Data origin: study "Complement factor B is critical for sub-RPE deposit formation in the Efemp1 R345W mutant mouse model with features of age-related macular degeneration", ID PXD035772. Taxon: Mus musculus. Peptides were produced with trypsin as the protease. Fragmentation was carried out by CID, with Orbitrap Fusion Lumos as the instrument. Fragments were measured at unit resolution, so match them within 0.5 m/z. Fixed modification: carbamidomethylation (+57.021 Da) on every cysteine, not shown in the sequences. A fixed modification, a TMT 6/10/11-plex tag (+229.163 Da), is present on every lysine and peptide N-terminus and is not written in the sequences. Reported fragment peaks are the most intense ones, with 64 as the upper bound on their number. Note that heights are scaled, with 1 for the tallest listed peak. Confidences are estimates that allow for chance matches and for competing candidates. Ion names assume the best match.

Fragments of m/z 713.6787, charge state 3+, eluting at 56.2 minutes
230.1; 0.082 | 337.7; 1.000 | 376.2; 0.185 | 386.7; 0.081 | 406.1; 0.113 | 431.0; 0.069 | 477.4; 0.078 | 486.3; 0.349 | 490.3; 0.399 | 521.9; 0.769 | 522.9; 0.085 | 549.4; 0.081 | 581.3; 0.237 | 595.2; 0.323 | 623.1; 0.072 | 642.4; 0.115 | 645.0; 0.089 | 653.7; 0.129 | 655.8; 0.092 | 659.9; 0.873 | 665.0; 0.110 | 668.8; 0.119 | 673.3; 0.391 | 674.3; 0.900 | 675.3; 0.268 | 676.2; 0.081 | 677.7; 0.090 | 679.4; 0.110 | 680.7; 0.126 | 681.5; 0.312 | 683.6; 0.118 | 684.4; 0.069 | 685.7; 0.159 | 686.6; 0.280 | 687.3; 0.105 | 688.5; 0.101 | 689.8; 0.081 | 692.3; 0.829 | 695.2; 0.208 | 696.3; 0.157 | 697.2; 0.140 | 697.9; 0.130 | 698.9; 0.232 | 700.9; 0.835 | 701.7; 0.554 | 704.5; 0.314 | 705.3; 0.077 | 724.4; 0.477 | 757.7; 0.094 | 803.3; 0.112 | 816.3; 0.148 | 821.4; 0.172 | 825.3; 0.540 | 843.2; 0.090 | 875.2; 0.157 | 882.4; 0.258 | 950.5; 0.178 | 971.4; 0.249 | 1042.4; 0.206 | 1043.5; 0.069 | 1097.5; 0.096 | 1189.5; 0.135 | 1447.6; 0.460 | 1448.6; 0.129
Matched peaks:
376.2  y1
490.3  y2
692.3  y3
821.4  y4
950.5  y5
1097.5  y6
549.4  y6^2
757.7  y10^2
386.7  b4^2
843.2  b5
971.4  b6
486.3  b6^2
1042.4  b7
521.9  b7^2
1189.5  b8
595.2  b8^2
659.9  b9^2
1447.6  b10
724.4  b10^2
882.4  b12^2
674.3  y3-H2O
803.3  y4-H2O
477.4  b6-H2O^2
816.3  b11-H2O^2
825.3  b11^2 or b5-H2O
675.3  y3-H2O iso1
1043.5  b7 iso1
1448.6  b10 iso1
Call: HEEM[Oxidation]AQAFEEW[Oxidation]NK
How sure: 0.85
PTMs: oxidation on M4 and oxidation on W11 | Precursor error: -0.1 ppm | Cleavages seen: 10 of 12 | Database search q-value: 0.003 | From protein: 6-phosphogluconate dehydrogenase, decarboxylating (Pgd, Q9DCD0) | Position in protein: 213-225 | Taxon: Mus musculus